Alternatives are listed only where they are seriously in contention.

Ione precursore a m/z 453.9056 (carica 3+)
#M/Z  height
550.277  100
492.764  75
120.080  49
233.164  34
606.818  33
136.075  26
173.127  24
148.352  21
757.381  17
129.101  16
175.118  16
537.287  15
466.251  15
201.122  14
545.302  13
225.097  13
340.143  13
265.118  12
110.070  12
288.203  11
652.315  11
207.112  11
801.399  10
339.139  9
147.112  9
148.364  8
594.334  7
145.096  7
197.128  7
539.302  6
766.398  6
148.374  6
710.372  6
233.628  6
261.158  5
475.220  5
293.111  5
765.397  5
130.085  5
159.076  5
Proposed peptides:
* FLDARPDEQLR, probability 99%
Mods: none | Formula: C59H94N18O19 | Theoretical neutral mass: 1358.6943 Da | Precursor error: +0.5 ppm | Intensity explained: 53% | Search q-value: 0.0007
Marked peaks: y9++ = 550.277 | y8++ = 492.764 | imm(F) = 120.080 | a2+ = 233.164 | y10++ = 606.818 | y6+ = 757.381 | y1+ = 175.118 | y4+ = 545.302 | y2+ = 288.203 | b2+ = 261.158

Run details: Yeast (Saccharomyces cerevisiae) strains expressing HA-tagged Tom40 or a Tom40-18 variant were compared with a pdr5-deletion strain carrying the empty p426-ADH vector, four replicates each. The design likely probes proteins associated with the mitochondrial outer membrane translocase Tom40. Sample details: organism: Saccharomyces cerevisiae. The enzyme used for digestion was trypsin. Fragmented by HCD.